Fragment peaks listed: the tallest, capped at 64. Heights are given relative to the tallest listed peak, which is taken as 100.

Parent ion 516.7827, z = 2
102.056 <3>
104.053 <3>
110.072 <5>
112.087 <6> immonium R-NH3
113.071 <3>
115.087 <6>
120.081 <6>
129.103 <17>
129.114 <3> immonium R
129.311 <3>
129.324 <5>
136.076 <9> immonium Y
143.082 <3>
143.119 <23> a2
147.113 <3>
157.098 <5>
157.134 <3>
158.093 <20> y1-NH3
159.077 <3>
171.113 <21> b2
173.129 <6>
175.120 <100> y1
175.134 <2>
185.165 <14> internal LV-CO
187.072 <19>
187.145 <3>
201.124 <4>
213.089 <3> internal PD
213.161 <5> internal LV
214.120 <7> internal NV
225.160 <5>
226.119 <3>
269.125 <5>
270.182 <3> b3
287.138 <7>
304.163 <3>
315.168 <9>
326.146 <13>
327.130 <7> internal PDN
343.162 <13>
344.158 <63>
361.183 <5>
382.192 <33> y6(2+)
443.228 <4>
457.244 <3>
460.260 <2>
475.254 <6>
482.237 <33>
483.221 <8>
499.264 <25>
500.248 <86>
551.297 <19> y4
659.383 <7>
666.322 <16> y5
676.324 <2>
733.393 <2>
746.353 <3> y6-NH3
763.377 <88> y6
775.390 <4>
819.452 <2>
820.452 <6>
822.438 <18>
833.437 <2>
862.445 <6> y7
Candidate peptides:
1. GLVPDNVYR (confidence 95%)
Mods: none | Error: +10.5 ppm | Matched intensity: 47% | Source protein: Phosphopantetheine adenylyltransferase (coaD, Q72BV2) | Protein's organism: Nitratidesulfovibrio vulgaris | Precursor neutral mass: 1031.551 Da | Residues whose order the peaks leave open: G1-L2, N6-Y8

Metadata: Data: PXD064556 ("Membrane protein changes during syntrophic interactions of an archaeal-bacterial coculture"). Organisms in this study: Nitratidesulfovibrio vulgaris str. Hildenborough and Methanococcus maripaludis S2. The sample was digested using trypsin. The peptide ions were fragmented by HCD; the mass spectrometer was Orbitrap Exploris 480.